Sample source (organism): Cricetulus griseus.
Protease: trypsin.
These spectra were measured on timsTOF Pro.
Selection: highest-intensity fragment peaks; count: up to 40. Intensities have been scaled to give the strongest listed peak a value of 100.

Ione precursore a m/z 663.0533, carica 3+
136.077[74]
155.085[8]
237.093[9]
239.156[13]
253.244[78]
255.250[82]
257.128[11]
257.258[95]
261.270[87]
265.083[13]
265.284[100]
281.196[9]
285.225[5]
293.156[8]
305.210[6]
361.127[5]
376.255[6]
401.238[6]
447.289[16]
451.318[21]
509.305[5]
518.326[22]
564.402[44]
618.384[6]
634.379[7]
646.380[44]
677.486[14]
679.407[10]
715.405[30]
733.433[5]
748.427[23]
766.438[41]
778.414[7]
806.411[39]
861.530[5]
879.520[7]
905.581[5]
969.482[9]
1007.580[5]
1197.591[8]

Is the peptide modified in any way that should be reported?
Yes. To be listed: a TMTpro tag on the N-terminus, carbamidomethylation on C5 and a TMTpro tag on K12.

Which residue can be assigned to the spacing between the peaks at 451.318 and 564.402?
The gap equals 113.084 and corresponds to leucine or isoleucine (L/I), which has a residue mass of 113.084.

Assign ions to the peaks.
451.318 → y1 +K(+304.21)
564.402 → y2 +I
677.486 → y3 +I
905.581 → y5 +DL
376.255 → b1 +(+304.21)-A
447.289 → b2 +A
518.326 → b3 +A
646.380 → b4 +Q
806.411 → b5 +C(+57.02)
969.482 → b6 +Y
1197.591 → b8 +ID
618.384 → a4
778.414 → a5
136.077 → imm Y

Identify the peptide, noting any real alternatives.
(+304.21)-AAAQC(+57.02)YIDLIIK(+304.21) (99%)

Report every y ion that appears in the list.
y1, y2, y3 and y5.